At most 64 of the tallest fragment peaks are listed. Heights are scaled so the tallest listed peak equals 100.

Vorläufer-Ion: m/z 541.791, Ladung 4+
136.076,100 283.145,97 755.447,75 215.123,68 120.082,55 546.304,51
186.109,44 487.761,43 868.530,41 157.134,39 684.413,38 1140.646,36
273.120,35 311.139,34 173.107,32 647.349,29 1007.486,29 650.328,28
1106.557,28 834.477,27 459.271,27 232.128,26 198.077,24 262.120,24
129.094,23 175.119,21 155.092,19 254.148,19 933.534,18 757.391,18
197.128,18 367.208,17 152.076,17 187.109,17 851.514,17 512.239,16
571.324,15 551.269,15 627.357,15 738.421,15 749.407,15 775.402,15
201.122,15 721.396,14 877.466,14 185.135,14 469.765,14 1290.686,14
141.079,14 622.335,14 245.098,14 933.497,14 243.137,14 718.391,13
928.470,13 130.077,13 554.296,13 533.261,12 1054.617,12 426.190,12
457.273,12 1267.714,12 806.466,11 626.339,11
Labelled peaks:
175.12 → y1 +R
459.27 → y4 +GQV
546.30 → y5 +S
647.35 → y6 +T
718.39 → y7 +A
775.40 → y8 +G
834.48 → b8
933.53 → b9 +V
1290.69 → b12 +LED
757.39 → y8-H2O
551.27 → y11-NH3 2+
157.13 → a2
806.47 → a8
Assignment: ALVGHRAEVLEDVGATSGQVR, 90%
Modified residues: none
Molecular formula: C91H154N30O31
Calculated monoisotopic mass: 2163.1396 Da
Matched intensity: 18%
Bond coverage: 9 of 20
Protein's organism: Corynebacterium glutamicum

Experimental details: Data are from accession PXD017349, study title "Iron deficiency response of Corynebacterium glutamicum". Sample from Corynebacterium glutamicum ATCC 13032. Recorded for this sample: strain: ATCC 13032; genotype: wild type; material: cells; medium: glucose minimal medium; time: late exponential phase; treatment: regular iron; dose: 36 µM iron. Proteolysis: trypsin. Instrument: TripleTOF 6600.